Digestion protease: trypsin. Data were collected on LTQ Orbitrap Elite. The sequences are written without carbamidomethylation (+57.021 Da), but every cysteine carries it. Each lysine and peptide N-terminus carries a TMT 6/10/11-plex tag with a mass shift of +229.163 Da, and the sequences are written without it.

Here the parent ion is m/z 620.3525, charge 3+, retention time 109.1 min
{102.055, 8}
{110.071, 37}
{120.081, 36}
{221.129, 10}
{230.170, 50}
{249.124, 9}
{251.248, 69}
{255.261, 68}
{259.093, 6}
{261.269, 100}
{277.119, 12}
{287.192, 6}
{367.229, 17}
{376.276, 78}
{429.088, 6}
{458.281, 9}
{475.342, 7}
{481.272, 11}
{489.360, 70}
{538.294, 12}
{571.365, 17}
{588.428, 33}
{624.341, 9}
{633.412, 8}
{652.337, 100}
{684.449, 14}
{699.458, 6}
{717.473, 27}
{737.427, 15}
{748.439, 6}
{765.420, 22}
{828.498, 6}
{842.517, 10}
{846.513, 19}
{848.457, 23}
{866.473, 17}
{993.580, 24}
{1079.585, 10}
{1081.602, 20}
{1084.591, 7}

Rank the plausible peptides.
* HNGNITFEEVIK (confident)

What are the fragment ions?
mz,ion
102.06,imm(E)
110.07,imm(H)
120.08,imm(F)
221.13,internal-TF-CO
230.17,tag ion
249.12,internal-TF
259.09,internal-EE
277.12,internal-FE
367.23,b1
376.28,y1
481.27,b2
489.36,y2
538.29,b3
588.43,y3
624.34,a4
652.34,b4
699.46,y4-H2O
717.47,y4
737.43,a5
765.42,b5
828.50,y5-H2O
846.51,y5
848.46,b6-H2O
866.47,b6
993.58,y6
Apparently also in the isolation window: DLLLTGHEDGTVK, charge 3, m/z 619.36; its peaks: b2 458.28, y2 475.34, b3 571.37, y4 633.41, b4 684.45, y5 748.44, b6 842.52